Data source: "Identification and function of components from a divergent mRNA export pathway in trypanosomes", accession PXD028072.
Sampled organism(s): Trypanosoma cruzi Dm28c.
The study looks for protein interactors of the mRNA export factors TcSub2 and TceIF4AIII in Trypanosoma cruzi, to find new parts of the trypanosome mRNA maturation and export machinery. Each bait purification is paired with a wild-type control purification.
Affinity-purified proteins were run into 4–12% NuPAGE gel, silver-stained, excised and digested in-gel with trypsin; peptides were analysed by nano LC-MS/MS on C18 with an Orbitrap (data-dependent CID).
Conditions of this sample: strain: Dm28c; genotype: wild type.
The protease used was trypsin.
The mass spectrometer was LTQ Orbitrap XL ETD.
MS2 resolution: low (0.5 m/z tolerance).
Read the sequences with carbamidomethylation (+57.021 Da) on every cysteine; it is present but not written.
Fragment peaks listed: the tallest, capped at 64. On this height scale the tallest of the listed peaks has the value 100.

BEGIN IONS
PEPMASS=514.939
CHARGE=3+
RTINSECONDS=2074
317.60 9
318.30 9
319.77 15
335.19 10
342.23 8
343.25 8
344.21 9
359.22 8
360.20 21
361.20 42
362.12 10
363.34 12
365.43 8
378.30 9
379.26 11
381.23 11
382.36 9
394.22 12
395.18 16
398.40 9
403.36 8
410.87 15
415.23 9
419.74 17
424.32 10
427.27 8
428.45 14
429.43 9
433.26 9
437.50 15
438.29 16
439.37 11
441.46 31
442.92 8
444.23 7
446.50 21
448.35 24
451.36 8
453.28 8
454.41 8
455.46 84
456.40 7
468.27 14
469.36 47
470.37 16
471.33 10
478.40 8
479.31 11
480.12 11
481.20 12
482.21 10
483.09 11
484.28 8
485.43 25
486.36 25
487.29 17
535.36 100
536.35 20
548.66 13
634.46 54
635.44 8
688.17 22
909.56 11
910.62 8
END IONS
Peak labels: 335.19 = y2, 448.35 = y3, 455.46 = b9^2, 479.31 = b5, 535.36 = y4, 536.35 = y4 M+1, 548.66 = b11^2, 634.46 = y5, 635.44 = y5 M+1, 688.17 = y12^2, 909.56 = b9, 910.62 = b9 M+1
Sequences that fit:
* APGRPTESLVSICR: 99%
PTMs: only the fixed ones
Elemental formula: C64H111N21O21S
Monoisotopic mass: 1541.7984 Da
Backbone bonds with an ion: 6 of 13
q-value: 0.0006
Protein's organism: Trypanosoma cruzi
Residues the ladder does not order: A1-P2, G3-P5, T6-L9, C13-R14